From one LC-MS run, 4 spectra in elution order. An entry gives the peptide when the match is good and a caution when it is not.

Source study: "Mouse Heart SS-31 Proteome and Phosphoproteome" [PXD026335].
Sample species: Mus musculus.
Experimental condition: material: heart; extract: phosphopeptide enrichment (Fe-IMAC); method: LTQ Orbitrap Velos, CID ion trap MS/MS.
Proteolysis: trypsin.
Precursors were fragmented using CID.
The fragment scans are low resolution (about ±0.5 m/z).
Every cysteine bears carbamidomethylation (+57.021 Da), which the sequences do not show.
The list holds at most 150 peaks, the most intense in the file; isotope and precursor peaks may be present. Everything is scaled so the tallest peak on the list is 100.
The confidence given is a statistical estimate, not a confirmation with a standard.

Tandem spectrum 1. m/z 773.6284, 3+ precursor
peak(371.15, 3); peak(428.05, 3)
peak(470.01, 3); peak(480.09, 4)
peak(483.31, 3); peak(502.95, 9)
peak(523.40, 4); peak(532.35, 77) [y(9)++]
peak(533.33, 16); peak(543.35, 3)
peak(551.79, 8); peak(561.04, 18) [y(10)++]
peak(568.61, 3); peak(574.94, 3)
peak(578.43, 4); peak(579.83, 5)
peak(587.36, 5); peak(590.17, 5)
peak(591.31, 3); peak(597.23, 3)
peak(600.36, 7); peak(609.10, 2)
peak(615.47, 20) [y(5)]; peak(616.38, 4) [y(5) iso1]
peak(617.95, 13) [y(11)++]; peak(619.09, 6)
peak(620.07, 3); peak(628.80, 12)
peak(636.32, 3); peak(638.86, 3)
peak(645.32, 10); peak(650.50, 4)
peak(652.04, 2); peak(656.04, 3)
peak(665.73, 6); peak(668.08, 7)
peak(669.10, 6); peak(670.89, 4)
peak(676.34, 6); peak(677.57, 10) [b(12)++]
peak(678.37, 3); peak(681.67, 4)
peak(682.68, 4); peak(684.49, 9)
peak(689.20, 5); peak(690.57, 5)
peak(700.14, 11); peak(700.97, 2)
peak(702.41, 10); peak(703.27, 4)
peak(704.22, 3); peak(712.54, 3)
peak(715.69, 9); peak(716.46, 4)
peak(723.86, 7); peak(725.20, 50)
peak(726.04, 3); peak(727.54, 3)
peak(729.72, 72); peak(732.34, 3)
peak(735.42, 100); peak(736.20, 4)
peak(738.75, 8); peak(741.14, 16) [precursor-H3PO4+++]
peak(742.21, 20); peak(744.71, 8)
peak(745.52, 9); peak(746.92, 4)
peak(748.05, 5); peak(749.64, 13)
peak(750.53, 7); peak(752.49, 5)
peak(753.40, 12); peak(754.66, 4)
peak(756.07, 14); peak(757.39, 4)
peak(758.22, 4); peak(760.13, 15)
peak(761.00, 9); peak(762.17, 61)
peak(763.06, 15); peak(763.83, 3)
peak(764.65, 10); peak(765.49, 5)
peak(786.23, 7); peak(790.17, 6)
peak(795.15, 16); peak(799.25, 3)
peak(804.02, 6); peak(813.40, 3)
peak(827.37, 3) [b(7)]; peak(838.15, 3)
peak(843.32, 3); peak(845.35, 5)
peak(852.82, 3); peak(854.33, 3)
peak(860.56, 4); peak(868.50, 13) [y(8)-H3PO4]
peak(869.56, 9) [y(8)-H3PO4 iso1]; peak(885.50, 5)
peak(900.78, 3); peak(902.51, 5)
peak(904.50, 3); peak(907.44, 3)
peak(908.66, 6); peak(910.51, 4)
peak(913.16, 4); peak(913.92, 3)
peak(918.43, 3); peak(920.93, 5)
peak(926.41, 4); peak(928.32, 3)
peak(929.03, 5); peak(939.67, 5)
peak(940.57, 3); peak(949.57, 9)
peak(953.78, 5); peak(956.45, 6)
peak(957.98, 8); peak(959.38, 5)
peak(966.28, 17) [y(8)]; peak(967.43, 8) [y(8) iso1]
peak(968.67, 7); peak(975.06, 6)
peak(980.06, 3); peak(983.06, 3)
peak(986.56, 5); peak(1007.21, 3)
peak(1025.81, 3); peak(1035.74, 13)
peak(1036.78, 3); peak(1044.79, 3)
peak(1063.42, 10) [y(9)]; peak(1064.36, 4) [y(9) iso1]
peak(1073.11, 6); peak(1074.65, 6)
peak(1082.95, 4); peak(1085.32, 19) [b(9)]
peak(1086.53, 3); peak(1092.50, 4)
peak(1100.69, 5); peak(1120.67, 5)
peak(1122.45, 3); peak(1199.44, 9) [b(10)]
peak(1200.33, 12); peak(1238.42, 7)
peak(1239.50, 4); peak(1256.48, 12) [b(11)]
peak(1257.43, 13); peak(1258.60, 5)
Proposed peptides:
1. T[Phospho]EARSSDEENGPPSS[Phospho]PDLDR (15%)
2. T[Phospho]EARSSDEENGPPS[Phospho]SPDLDR (15%)
3. TEARSS[Phospho]DEENGPPSS[Phospho]PDLDR (15%)
4. TEARSS[Phospho]DEENGPPS[Phospho]SPDLDR (15%)
5. another sequence or form (40%)

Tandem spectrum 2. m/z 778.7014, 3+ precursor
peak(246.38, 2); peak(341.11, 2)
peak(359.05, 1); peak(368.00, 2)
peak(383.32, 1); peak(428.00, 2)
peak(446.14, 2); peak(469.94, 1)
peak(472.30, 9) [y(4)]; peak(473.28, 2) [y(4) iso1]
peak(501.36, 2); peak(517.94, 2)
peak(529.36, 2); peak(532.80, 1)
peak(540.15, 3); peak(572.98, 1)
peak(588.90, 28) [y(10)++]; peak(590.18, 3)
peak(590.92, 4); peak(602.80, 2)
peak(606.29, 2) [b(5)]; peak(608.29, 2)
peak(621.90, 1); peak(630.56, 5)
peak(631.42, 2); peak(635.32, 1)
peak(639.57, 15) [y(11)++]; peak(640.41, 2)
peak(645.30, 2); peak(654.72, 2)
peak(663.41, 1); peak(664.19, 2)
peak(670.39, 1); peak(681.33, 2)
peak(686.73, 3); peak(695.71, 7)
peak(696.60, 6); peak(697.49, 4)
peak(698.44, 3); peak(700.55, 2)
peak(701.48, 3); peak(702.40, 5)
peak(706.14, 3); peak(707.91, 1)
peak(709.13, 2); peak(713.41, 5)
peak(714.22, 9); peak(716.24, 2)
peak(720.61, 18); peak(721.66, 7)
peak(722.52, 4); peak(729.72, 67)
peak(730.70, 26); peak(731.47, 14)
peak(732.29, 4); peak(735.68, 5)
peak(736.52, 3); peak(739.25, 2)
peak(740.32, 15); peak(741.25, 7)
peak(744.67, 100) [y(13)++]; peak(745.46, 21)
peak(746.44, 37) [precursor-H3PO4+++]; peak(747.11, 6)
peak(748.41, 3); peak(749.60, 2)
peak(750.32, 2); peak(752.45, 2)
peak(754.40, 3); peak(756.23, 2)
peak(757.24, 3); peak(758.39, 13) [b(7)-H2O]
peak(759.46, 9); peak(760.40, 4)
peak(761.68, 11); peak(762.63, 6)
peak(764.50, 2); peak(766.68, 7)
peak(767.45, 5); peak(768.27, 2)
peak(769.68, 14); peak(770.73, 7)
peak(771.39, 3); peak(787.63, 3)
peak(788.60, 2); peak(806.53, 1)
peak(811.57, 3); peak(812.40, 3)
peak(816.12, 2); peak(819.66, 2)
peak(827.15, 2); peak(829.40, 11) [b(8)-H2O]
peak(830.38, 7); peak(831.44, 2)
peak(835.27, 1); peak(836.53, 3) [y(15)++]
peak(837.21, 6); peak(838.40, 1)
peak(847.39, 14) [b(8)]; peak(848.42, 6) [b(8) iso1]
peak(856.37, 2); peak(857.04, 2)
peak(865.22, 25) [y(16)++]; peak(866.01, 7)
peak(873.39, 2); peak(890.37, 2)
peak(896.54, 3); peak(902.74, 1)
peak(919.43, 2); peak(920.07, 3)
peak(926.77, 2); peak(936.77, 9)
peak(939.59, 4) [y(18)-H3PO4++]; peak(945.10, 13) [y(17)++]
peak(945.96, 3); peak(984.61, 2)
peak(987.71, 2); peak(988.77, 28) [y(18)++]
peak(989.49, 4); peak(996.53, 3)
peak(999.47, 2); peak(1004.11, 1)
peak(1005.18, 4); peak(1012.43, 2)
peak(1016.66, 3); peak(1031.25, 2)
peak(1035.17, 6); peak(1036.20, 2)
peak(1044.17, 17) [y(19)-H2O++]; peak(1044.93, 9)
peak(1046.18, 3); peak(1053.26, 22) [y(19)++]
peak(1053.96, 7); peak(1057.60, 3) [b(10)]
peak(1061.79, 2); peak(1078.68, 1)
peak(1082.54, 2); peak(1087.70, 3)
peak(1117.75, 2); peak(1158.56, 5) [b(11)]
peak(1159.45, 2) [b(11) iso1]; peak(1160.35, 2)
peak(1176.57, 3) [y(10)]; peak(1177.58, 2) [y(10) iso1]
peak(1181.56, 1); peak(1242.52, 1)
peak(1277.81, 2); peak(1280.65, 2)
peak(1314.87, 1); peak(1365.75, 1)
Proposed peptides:
1. TQESCGIAPLTPSQS[Phospho]PKPEAR (90%)
2. TQESCGIAPLTPS[Phospho]QSPKPEAR (10%)
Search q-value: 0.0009

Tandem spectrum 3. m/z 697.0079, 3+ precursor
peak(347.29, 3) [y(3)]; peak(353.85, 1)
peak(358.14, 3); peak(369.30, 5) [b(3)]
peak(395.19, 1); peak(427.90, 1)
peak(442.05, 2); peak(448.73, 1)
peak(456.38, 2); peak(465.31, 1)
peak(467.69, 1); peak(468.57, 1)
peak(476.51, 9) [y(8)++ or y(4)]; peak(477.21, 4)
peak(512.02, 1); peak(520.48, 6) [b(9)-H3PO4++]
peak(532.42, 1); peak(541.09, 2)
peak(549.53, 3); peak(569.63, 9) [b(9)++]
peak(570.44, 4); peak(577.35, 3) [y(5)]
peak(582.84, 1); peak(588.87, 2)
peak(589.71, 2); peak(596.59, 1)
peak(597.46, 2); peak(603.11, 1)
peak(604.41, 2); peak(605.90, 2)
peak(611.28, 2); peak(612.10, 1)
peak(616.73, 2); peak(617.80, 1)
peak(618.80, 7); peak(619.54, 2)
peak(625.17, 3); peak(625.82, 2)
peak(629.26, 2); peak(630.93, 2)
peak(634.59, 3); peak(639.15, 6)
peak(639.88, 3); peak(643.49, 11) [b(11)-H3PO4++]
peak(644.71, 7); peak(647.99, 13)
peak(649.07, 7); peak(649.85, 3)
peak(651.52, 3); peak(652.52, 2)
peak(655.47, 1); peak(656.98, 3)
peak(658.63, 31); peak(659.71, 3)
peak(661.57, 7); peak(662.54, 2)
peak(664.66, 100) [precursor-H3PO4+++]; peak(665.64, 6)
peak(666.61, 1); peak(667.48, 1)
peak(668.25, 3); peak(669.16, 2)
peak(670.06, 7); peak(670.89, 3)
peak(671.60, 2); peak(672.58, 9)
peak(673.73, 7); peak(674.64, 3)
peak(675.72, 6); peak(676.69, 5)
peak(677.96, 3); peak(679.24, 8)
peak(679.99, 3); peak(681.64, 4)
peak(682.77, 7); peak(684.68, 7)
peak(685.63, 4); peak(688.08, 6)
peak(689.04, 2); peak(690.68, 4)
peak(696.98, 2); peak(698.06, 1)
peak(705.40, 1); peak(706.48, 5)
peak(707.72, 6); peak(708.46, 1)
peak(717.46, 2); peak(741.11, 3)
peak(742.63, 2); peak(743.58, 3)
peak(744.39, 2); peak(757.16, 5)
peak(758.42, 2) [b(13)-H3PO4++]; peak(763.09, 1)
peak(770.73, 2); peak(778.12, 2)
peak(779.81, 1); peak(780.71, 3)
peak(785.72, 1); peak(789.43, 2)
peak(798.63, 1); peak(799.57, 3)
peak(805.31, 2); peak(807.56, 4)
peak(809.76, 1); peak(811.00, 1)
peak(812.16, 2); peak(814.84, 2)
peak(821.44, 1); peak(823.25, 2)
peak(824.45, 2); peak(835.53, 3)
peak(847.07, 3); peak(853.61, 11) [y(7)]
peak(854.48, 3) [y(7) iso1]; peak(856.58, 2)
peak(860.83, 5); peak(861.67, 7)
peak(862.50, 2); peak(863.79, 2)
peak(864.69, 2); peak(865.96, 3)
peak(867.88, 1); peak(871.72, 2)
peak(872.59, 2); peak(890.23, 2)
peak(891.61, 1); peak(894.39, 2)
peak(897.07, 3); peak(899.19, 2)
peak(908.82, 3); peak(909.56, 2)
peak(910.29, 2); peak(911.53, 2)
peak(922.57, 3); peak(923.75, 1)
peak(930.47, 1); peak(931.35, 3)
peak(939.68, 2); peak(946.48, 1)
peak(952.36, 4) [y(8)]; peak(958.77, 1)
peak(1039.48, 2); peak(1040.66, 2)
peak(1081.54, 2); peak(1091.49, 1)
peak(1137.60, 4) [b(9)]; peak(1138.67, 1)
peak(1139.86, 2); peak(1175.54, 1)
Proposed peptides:
1. LVRPLYS[Phospho]VEVM[Oxidation]ETETAR (98%)

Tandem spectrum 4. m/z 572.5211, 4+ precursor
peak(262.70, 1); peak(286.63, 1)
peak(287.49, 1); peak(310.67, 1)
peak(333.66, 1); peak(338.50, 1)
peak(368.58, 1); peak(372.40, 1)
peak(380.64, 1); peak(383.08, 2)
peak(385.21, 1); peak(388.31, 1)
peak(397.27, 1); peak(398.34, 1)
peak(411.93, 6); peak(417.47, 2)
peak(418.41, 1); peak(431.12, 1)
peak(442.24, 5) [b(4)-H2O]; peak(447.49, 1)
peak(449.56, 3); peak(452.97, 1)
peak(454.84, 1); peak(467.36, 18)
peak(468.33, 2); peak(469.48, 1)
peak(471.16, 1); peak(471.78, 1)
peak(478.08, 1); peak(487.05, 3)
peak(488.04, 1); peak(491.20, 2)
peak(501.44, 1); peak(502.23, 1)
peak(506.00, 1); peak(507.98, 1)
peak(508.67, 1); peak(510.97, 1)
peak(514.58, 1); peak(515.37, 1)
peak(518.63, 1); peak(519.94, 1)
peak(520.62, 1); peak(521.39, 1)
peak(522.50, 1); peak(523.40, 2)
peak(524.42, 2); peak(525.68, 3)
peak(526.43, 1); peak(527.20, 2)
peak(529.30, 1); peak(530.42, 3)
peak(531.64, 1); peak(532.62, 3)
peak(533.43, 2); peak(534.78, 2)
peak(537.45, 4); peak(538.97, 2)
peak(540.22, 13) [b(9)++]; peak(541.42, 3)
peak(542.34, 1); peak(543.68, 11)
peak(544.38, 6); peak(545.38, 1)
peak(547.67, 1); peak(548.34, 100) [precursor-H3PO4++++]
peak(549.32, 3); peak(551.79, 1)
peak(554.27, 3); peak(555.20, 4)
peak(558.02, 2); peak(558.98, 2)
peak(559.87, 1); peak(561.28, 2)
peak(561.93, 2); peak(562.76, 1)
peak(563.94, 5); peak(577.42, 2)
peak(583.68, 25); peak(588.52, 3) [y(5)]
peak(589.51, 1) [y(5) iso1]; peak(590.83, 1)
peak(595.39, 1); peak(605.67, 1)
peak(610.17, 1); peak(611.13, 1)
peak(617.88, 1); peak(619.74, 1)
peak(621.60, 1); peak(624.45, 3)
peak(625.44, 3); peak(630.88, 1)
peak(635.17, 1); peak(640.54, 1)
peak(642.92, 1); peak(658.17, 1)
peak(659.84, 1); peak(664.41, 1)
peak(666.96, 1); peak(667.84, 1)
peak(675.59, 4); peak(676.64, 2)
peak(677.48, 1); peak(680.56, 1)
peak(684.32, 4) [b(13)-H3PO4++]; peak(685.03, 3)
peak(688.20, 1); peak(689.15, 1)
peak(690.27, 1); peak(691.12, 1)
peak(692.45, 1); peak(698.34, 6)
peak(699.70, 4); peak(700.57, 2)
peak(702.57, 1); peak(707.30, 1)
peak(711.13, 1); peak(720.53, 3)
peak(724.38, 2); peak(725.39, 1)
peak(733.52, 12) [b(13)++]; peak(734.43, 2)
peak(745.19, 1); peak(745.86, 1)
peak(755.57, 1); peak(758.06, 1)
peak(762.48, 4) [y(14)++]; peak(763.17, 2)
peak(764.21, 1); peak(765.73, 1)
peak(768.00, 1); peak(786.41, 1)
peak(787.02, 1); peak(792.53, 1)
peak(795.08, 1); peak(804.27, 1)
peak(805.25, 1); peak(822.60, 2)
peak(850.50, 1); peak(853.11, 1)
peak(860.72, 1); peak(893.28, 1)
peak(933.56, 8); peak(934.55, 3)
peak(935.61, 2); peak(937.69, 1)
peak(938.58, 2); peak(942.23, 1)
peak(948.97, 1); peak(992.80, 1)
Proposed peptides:
1. RTSDS[Phospho]HEDAGTLDFSSLLKK (50%)
2. RTS[Phospho]DSHEDAGTLDFSSLLKK (30%)
3. RT[Phospho]SDSHEDAGTLDFSSLLKK (20%)